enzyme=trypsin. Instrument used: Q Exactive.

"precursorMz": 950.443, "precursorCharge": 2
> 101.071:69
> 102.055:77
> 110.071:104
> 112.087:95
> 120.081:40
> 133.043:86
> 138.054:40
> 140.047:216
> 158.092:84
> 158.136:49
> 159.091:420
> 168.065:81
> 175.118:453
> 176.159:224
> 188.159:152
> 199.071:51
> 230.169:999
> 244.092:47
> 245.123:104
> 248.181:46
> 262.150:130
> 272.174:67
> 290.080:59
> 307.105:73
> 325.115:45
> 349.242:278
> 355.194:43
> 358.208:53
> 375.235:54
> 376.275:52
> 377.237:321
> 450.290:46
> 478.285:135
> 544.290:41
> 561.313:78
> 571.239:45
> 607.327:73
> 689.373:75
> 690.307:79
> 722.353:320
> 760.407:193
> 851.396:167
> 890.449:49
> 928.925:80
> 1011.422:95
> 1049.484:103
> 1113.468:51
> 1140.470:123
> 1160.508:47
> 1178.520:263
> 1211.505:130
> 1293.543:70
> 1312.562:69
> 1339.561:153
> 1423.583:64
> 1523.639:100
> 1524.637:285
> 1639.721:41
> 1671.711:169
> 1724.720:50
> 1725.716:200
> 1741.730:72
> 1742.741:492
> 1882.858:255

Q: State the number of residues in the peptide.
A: Residue count: 13.

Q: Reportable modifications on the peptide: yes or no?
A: Yes, as follows: a TMT 6/10/11-plex tag on the N-terminus and carbamidomethylation on C6.

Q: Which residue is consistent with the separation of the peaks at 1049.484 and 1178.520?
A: Between the peaks lies a gap of 129.036, matching glutamate (E), for which the residue mass is 129.043.

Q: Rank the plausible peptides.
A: (tmt)-FTEDEC(cam)EAQWLSR, 0.99

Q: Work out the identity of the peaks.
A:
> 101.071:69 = immonium Q
> 102.055:77 = immonium E
> 110.071:104 = unknown
> 112.087:95 = immonium R-NH3
> 120.081:40 = immonium F
> 133.043:86 = immonium C(cam)
> 138.054:40 = unknown
> 140.047:216 = unknown
> 158.092:84 = y1-NH3
> 158.136:49 = unknown
> 159.091:420 = immonium W
> 168.065:81 = unknown
> 175.118:453 = y1
> 176.159:224 = unknown
> 188.159:152 = unknown
> 199.071:51 = unknown
> 230.169:999 = whole tag
> 244.092:47 = unknown
> 245.123:104 = y2-NH3
> 248.181:46 = unknown
> 262.150:130 = y2
> 272.174:67 = unknown
> 290.080:59 = int. EC(cam)
> 307.105:73 = unknown
> 325.115:45 = unknown
> 349.242:278 = a1
> 355.194:43 = unknown
> 358.208:53 = y3-NH3
> 375.235:54 = y3
> 376.275:52 = unknown
> 377.237:321 = b1
> 450.290:46 = a2
> 478.285:135 = b2
> 544.290:41 = y4-NH3
> 561.313:78 = y4
> 571.239:45 = unknown
> 607.327:73 = b3
> 689.373:75 = y5
> 690.307:79 = unknown
> 722.353:320 = b4
> 760.407:193 = y6
> 851.396:167 = b5
> 890.449:49 = unknown
> 928.925:80 = unknown
> 1011.422:95 = b6
> 1049.484:103 = y8
> 1113.468:51 = unknown
> 1140.470:123 = b7
> 1160.508:47 = y9-H2O
> 1178.520:263 = y9
> 1211.505:130 = b8
> 1293.543:70 = y10
> 1312.562:69 = unknown
> 1339.561:153 = b9
> 1423.583:64 = unknown
> 1523.639:100 = y12
> 1524.637:285 = unknown
> 1639.721:41 = unknown
> 1671.711:169 = unknown
> 1724.720:50 = unknown
> 1725.716:200 = unknown
> 1741.730:72 = unknown
> 1742.741:492 = unknown
> 1882.858:255 = unknown

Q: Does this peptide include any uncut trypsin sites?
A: None present.